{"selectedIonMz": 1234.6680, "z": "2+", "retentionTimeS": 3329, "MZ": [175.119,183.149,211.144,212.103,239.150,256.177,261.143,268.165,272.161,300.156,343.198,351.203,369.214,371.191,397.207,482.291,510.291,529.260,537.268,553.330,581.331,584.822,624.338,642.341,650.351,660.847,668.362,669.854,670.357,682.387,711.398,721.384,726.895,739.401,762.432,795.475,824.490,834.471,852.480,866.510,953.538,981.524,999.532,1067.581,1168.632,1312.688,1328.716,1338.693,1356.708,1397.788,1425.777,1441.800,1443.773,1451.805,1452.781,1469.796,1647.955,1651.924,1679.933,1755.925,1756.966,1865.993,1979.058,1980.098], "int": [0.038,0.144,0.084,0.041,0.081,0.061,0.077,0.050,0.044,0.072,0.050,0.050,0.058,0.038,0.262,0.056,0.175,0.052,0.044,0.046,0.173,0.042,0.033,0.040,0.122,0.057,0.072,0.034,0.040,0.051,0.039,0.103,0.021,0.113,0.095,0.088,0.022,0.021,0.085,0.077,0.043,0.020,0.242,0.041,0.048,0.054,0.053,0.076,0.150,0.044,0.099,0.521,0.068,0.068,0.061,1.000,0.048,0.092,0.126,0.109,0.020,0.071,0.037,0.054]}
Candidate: VRPETVLASNTSTIPIGELASALE, probability 99%
Calculated mass: 2467.3170 Da; Error: +1.8 ppm; Intensity explained: 70%; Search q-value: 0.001; Observed mass: 2467.321 Da; Specificity: one end was not made by the enzyme; Order taken from the database: V1-R2, P3-V6, S12-T13, P15-I16, G17-E18, A20-A22, L23-E24
Fragment matches:
mz,ion
183.149,IP-CO internal
211.144,IP internal
239.150,b2-NH3
256.177,b2
261.143,y2
268.165,PIG internal
272.161,LAS internal
300.156,IGE internal
343.198,LASA internal
371.191,GELA internal
397.207,PIGE internal
510.291,PIGEL internal
581.331,PIGELA internal
669.854,b13-H2O^2+
670.357,b13-H2O^2+ M+1
682.387,b6
726.895,b14-NH3^2+
795.475,b7
866.510,b8
953.538,b9
981.524,y10-H2O
999.532,y10
1067.581,b10
1168.632,b11
1328.716,a13
1338.693,b13-H2O
1356.708,b13
1441.800,a14
1452.781,b14-NH3
1469.796,b14
1651.924,a16
1679.933,b16
1865.993,b18
1979.058,b19

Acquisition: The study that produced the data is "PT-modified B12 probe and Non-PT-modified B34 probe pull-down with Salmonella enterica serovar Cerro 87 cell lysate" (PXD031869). Origin (species): Salmonella enterica subsp. enterica serovar Cerro. The sample: strain: Cerro 87; material: cell lysate pull-down; medium: LB; treatment: PT-modified DNA probe B12 pull-down. The peptides result from digestion with trypsin. Spectrometer: Q Exactive.